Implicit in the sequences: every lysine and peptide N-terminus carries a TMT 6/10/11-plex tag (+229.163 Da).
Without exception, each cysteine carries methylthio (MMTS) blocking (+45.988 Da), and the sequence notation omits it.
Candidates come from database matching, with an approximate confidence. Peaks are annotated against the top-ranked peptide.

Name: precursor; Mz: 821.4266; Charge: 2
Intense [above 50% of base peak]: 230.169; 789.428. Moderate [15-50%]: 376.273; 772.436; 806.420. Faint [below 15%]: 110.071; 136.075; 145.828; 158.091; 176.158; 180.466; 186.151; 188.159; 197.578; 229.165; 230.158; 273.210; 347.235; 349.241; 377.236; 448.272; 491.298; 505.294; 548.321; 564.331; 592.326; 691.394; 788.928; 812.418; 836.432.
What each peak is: y1 +K = 376.273, y2 +D = 491.298, y5 +PTM[+15.9949] = 836.432, b1 +F = 377.236, b2 +A = 448.272, b3 +G = 505.294, b4 +S = 592.326, b5 +V = 691.394, b6 +D = 806.420, y5-CH4SO = 772.436, a1 = 349.241, a4 = 564.331, precursor-CH4SO++ = 789.428, precursor-H2O++ = 812.418, whole tag = 230.169
First choice: FAGSVDPTM[+15.9949]DK [99%]
PTMs: oxidation on M9
Molecular formula: C66[13C]8H118N14[15N]2O23S
Mass error: -6.0 ppm
Explained intensity: 88%
Backbone bonds with an ion: 8 of 10

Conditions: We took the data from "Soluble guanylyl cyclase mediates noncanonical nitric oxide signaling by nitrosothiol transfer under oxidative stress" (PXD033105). The study covers Mus musculus and Rattus norvegicus. Protein digestion was performed with trypsin. Instrument used: Q Exactive HF.